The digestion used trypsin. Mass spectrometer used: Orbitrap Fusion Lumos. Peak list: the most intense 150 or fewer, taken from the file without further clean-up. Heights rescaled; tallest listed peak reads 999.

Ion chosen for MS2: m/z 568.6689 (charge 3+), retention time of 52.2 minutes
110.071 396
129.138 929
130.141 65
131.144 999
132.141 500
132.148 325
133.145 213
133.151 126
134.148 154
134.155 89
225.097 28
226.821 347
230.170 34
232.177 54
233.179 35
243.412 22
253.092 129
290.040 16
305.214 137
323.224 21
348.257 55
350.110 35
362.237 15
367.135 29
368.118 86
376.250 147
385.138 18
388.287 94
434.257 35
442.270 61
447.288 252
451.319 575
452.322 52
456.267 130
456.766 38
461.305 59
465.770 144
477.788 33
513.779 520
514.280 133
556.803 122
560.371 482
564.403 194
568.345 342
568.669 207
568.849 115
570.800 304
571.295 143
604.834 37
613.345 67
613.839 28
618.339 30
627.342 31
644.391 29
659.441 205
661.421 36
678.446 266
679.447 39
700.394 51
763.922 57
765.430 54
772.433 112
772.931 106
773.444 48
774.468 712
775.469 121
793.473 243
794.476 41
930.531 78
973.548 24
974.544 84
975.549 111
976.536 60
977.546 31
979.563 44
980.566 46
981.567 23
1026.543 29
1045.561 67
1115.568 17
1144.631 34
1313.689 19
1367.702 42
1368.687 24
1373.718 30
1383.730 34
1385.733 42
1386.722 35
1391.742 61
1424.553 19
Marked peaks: 451.32 [y1 +K(tmtpro)], 564.40 [y2 +I], 678.45 [y3 +N], 793.47 [y4 +D], 930.53 [y5 +H], 465.77 [y5++], 1045.56 [y6 +D], 1144.63 [y7 +V], 376.25 [b1 +(tmtpro)-A], 447.29 [b2 +A], 560.37 [b3 +L], 659.44 [b4 +V], 774.47 [b5 +D], 456.27 [b6++ +H], 513.78 [b7++ +D], 570.80 [b8++ +N], 627.34 [b9++ +I], 661.42 [y3-NH3], 618.34 [b9-H2O++], 348.26 [a1], 568.67 [parent+++], 225.10 [int DH-CO], 253.09 [int DH], 367.14 [int HDN], 368.12 [int DHD], 110.07 [imm(H)], 305.21 [whole tag], 129.14 [tag reporter], 130.14 [tag reporter], 131.14 [tag reporter], 132.14 [tag reporter], 132.15 [tag reporter], 133.15 [tag reporter], 133.15 [tag reporter], 134.15 [tag reporter], 134.16 [tag reporter], 452.32 [y1 isotope], 456.77 [b6++ isotope], 514.28 [b7++ isotope], 679.45 [y3 isotope], 775.47 [b5 isotope], 794.48 [y4 isotope]
Leading candidate: (tmtpro)-AALVDHDNIK(tmtpro)
Conf.: confident, 99%
Formula: C63[13C]14H128N16[15N]4O22
Calculated monoisotopic mass: 1702.9863 Da
Precursor mass error: -0.8 ppm
Explained intensity: 76%
Cleavages seen: 9 of 9
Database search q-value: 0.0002
Order taken from the database: none